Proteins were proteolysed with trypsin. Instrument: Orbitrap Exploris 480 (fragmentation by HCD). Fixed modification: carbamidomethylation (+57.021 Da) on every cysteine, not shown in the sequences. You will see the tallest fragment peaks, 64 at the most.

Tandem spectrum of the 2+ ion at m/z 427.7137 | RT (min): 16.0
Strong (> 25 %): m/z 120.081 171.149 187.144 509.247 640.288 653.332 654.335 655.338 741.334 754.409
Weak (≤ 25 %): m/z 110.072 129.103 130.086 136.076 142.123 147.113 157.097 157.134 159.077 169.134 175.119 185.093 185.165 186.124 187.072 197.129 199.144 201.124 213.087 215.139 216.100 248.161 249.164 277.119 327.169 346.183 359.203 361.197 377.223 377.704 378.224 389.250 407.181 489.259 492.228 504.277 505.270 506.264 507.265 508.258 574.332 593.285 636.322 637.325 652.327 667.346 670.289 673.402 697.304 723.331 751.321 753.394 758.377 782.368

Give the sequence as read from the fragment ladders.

In neutral form, the 2+ precursor at m/z 427.7137 has a mass of 853.413 Da.

The y series goes from the C-terminus, and its starting value is water plus a proton (19.018):
y1 175.119: +156.101 = R
y(n) 640.288: +465.169 = a gap (residues unknown)
y(n) 741.334: +101.046 = T
Spacing between the final y ion and MH+: 113.09 = L/I

The b ladder begins at 1.007 (a proton) and is read from the N-terminus:
b2 215.139: +214.132 = a gap, perhaps L/I + T
b3 346.183: +131.044 = M
b4 509.247: +163.064 = Y
What remains between the final b ion and the whole peptide (MH+, less water)? 327.16 = a gap (residues unknown)

Between the cleavages of b 509.247 and y 175.119, by the precursor mass: 171.06 = a gap, perhaps G + N

Result: LTMY(171.06 Da)R, incomplete where a mass is shown. Each L may be isoleucine.

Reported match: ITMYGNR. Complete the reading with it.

GN weighs 171.064, for the gap of 171.06.
Whole peptide: calculated 853.412 Da, measured 853.413.

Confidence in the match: 0.95
Labelled peaks:
y(1) 175.12
y(5) 640.29
y(6) 741.33
b(2) 215.14
b(3) 346.18
b(4) 509.25
y(6)-18 723.33
b(2)-18 197.13
a(2) 187.14
Y immonium 136.08